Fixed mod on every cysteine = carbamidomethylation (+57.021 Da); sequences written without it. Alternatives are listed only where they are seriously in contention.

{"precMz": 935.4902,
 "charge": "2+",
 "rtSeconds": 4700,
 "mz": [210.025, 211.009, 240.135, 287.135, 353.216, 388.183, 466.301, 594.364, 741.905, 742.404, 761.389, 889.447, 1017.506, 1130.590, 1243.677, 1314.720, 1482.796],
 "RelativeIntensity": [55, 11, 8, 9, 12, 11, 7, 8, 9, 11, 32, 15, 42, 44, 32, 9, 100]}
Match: SAQTPAALIQQGTTAQQR
Assignment confidence: probable, 90%
Formula: C77H132N26O28; Calculated monoisotopic mass: 1868.9704 Da; Mass error: -2.5 ppm; Bond coverage: 8 of 17; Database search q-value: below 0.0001; Protein match: Siroheme synthase (cysG, Q9I0M7); Organism: Pseudomonas aeruginosa; Neutral mass: 1868.966 Da; Order not fixed by the main ion series: S1-Q3, P5-A6, G12-R18
Peak labels: y7 = 761.389, y8 = 889.447, y9 = 1017.506, y10 = 1130.590, y11 = 1243.677, y12 = 1314.720, y14 = 1482.796, y14²⁺ = 741.905, b3 = 287.135, b4 = 388.183, PAA internal = 240.135, PAAL internal = 353.216, PAALI internal = 466.301, PAALIQ internal = 594.364, y14²⁺ isotope = 742.404

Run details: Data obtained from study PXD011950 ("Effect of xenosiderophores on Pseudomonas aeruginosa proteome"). The sample was taken from Pseudomonas aeruginosa PAO1. Experimental condition: strain: PAO1; material: cell lysate; medium: iron-starvation medium. Protein digestion was performed with trypsin. These spectra were measured on Q Exactive.